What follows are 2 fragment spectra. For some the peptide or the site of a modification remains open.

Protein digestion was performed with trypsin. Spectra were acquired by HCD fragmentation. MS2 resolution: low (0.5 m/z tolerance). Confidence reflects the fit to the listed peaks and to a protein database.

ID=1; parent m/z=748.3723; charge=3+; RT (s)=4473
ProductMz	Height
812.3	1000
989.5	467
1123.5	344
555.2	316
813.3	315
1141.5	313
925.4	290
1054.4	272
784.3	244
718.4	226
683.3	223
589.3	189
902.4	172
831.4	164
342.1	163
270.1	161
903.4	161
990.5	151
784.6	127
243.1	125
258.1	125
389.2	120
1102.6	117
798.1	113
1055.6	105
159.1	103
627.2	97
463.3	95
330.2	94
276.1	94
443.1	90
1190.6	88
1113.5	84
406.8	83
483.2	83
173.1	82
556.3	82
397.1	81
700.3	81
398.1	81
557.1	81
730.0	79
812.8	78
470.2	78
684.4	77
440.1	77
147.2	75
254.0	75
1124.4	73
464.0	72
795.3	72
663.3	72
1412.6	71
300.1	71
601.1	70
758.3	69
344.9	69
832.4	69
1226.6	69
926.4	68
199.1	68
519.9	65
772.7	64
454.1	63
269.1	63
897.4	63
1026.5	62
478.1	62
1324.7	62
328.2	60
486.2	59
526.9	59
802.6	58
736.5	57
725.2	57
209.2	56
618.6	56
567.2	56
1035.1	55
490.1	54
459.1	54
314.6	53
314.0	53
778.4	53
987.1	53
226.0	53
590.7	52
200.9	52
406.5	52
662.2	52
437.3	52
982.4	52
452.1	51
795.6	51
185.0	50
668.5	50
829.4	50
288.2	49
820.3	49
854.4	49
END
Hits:
#1 [+57.0215]-RPEDQELESLSAIEAELEK (likely)
#2 RPE[+57.0215]DQELESLSAIEAELEK (unlikely)
Assignments for the leading candidate: 147.2 y1 +K, 276.1 y2 +E, 389.2 y3 +L, 589.3 y5 +AE, 718.4 y6 +E, 831.4 y7 +I, 902.4 y8 +A, 989.5 y9 +S, 1102.6 y10 +L, 440.1 b3 +[+57.0215]-RPE, 555.2 b4 +D, 683.3 b5 +Q, 342.1 b5^2+, 812.3 b6 +E, 406.8 b6^2+, 925.4 b7 +L, 463.3 b7^2+, 1054.4 b8 +E, 1141.5 b9 +S, 1412.6 b12 +LSA, 258.1 y2-H2O, 700.3 y6-H2O, 795.3 b6-NH3, 1123.5 b9-H2O, 897.4 a7, 556.3 b4 13C, 684.4 b5 13C, 832.4 y7 13C, 926.4 b7 13C, 990.5 y9 13C, 1055.6 b8 13C

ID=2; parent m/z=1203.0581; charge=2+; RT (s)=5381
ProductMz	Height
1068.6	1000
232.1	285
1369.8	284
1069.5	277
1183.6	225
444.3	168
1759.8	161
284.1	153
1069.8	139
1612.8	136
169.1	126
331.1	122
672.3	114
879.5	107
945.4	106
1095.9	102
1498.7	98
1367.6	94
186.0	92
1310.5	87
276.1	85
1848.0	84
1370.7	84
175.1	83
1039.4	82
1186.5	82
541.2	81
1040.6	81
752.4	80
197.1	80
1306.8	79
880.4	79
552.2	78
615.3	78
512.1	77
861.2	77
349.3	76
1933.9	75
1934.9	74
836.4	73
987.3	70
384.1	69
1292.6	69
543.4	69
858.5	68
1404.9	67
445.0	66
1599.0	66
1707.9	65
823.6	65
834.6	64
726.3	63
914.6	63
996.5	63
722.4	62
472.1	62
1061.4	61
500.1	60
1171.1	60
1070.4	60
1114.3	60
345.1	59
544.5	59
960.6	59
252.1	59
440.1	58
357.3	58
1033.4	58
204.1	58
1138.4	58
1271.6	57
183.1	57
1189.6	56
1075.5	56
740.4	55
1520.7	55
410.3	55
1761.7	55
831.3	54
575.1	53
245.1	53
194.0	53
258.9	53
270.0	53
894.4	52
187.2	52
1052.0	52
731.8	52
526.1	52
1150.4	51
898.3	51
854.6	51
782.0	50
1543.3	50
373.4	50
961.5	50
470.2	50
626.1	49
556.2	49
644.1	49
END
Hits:
#1 DC[+57.0215]PVSSFNEWDPLE[+57.0215]EVIVGR (likely)
#2 DC[+57.0215]PVSSFNEWDPLEE[+57.0215]VIVGR (unlikely)
Assignments for the leading candidate: 175.1 y1 +R, 232.1 y2 +G, 331.1 y3 +V, 444.3 y4 +I, 543.4 y5 +V, 672.3 y6 +E, 858.5 y7 +E[+57.0215], 1068.6 y9 +PL, 1183.6 y10 +D, 1369.8 y11 +W, 1498.7 y12 +E, 1612.8 y13 +N, 1759.8 y14 +F, 1933.9 y16 +SS, 276.1 b2 +DC[+57.0215], 472.1 b4 +PV, 541.2 b5-H2O, 345.1 a3, 879.5 a8, 1069.5 y9 13C, 1370.7 y11 13C, 1934.9 y16 13C